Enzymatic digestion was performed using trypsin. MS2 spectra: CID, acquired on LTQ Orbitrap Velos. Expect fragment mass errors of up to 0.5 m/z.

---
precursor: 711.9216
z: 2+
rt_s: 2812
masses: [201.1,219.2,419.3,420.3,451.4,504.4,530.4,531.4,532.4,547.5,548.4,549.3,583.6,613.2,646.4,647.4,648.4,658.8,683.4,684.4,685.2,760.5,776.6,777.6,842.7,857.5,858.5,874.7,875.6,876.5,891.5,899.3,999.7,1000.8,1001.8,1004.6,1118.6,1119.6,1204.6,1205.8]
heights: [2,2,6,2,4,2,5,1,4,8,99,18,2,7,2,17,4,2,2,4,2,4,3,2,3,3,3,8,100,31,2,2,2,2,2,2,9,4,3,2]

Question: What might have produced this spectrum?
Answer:
- [iTRAQ8plex]-NLDIDPK[iTRAQ8plex] [near certain]

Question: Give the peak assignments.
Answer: y1 451.4, y2 548.4, y4 776.6, y5 891.5, b1 419.3, b2 532.4, b3 647.4, b4 760.5, b5 875.6, y2-H2O 530.4, y3-NH3 646.4, b5-H2O 857.5, b5-NH3 858.5, a2 504.4, b1 13C 420.3, y2 13C 549.3, b3 13C 648.4, y4 13C 777.6, b5 13C 876.5